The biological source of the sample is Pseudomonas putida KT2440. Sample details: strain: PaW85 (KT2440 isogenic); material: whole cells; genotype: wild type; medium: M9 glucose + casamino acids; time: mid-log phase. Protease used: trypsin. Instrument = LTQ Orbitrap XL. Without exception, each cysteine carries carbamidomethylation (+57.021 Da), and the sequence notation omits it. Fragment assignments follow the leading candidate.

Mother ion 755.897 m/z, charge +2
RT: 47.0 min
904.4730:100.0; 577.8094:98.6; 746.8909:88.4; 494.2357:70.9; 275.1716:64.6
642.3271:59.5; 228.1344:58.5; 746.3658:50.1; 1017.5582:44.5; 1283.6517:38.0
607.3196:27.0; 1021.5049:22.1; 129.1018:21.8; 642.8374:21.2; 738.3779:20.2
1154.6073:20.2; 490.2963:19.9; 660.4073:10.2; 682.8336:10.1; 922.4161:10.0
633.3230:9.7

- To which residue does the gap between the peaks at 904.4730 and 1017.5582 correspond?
  Difference 113.0852, in line with leucine or isoleucine (L/I) (residue mass 113.0841).

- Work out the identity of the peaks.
  904.4730	y9+
577.8094	y11++
746.8909	prec-H2O++
494.2357	b4+
275.1716	y3+
642.3271	y12++
228.1344	b2+
1017.5582	y10+
1283.6517	y12+
607.3196	b5+
1021.5049	b9+
129.1018	y1-H2O+
1154.6073	y11+
490.2963	y5+
660.4073	y7+
682.8336	b13++
922.4161	b8+
633.3230	y12-H2O++

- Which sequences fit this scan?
  1. VQEHIEDAVSKGAK - confident, 99%

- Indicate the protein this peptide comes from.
  Glutarate-semialdehyde dehydrogenase (davD, Q88RC0), residues 340 to 353.

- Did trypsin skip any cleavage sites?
  No cut occurred after K11, so the count is 1.